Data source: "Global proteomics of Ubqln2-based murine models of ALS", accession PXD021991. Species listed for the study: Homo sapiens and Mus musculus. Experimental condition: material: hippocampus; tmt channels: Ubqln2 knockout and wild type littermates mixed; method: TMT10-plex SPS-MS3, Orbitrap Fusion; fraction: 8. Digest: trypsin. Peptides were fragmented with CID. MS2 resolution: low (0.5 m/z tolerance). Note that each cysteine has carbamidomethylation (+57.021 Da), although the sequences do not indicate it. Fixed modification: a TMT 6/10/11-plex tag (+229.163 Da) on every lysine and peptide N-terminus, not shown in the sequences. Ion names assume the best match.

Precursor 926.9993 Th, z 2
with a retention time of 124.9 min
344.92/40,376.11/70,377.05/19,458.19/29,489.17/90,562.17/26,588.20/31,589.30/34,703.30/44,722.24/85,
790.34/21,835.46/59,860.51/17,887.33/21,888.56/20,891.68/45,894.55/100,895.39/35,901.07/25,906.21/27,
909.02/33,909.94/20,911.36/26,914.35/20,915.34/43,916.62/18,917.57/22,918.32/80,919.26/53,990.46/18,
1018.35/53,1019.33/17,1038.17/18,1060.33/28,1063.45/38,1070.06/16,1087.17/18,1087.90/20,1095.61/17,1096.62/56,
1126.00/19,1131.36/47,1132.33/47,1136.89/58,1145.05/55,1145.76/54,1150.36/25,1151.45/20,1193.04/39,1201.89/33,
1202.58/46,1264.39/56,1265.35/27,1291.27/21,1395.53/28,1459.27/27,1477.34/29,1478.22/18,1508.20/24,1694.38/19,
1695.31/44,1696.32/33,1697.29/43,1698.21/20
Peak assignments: 376.11 y1 +K, 562.17 y3 +SV, 722.24 y4 +C, 835.46 y5 +I, 1063.45 y7 +EV, 1150.36 y8 +S, 1264.39 y9 +N, 1395.53 y10 +M, 344.92 b1 +D, 458.19 b2 +L, 589.30 b3 +M, 703.30 b4 +N, 790.34 b5 +S, 1018.35 b7 +EV, 1131.36 b8 +I, 1291.27 b9 +C, 1477.34 b11 +SV, 990.46 a7, 377.05 y1 13C, 1019.33 b7 13C, 1151.45 y8 13C, 1265.35 y9 13C, 1478.22 b11 13C
Match: DLMNSEVICSVK
Reliability: 99%
Mods: only the fixed ones
Molecular formula: C73[13C]8H139N17[15N]2O25S2
Theoretical neutral mass: 1851.9840 Da
Mass error: +0.0 ppm
Share of listed intensity explained: 36%
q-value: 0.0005
Neutral mass: 1851.984 Da